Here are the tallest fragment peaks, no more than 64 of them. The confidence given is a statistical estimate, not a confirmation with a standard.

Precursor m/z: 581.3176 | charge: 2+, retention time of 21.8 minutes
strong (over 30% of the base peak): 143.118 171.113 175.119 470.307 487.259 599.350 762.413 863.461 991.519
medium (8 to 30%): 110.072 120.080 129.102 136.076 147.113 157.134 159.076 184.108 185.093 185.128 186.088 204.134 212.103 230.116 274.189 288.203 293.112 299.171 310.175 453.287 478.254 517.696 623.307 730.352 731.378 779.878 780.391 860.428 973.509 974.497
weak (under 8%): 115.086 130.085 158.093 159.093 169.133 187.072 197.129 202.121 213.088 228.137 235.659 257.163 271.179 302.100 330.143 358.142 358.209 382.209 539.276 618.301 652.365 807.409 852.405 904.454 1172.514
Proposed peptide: AVQTYEPVVR (confidence 0.99)
PTMs: none
Precursor mass error: +1.4 ppm
Intensity explained: 60%
Backbone bonds with an ion: 7 of 9
Protein: Junctional adhesion molecule A (F11R, Q9XT56)
Protein positions: 29-38
Neutral mass: 1160.621 Da
Fragment ions:
175.119  y1
274.189  y2
470.307  y4
599.350  y5
762.413  y6
863.461  y7
991.519  y8
171.113  b2
299.171  b3
158.093  y1-NH3
257.163  y2-NH3
973.509  y8-H2O
974.497  y8-NH3
487.259  y8-H2O++
382.209  b4-H2O
143.118  a2
271.179  a3
169.133  internal-PV-CO
197.129  internal-PV
293.112  internal-YE
136.076  Y immonium

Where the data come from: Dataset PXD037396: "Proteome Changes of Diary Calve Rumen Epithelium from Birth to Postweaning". The sample material stems from Bos taurus. Recorded for this sample: strain: Holstein; material: rumen epithelium. The proteins had been digested by trypsin. Instrument: Q Exactive HF (fragmentation by HCD).